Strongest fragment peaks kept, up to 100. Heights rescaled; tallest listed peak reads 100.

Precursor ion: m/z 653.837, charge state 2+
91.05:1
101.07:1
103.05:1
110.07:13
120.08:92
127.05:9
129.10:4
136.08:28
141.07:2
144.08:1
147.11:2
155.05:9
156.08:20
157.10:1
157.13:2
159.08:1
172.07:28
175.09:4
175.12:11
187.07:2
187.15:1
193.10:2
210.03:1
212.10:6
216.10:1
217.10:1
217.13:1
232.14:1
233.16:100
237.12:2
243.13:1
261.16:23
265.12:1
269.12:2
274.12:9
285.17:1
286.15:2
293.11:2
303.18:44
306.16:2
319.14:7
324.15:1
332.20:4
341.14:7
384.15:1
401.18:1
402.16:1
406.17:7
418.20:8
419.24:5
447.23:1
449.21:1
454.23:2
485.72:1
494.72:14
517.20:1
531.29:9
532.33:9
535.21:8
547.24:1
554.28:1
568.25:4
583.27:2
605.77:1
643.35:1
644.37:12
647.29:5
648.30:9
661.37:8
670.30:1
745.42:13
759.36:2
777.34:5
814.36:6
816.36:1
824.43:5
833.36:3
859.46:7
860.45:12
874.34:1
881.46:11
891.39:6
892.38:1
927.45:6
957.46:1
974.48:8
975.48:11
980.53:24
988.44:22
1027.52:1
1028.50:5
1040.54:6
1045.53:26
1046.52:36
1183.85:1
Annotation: y1 +R (175.12); y2 +Q (303.18); y3 +D (418.20); y4 +I (531.29); y5 +L (644.37); y6 +T (745.42); y7 +N[Deamidated] (860.45); y8 +D (975.48); y9 +A (1046.52); b2 +FI (261.16); b3 +A (332.20); b4 +D (447.23); y2-H2O (285.17); y2-NH3 (286.15); y3-NH3 (401.18); y8-H2O (957.46); y9-H2O (1028.50); b7-NH3 (759.36); a2 (233.16); internal-AD-CO (159.08); internal-AD (187.07); immonium Q (101.07); immonium F (120.08)
Candidate peptides:
1) FIADN[Deamidated]TLIDQR	high
Chemical formula: C57H91N15O20 | Theoretical neutral mass: 1305.6565 Da | Cleavages seen: 9 of 10 | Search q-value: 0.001 | Organism: Helicobacter pylori | Order taken from the database: F1-I2

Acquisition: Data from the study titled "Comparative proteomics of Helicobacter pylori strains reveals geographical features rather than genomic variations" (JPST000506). Sample conditions: organism: Helicobacter pylori. The proteins were cleaved with trypsin.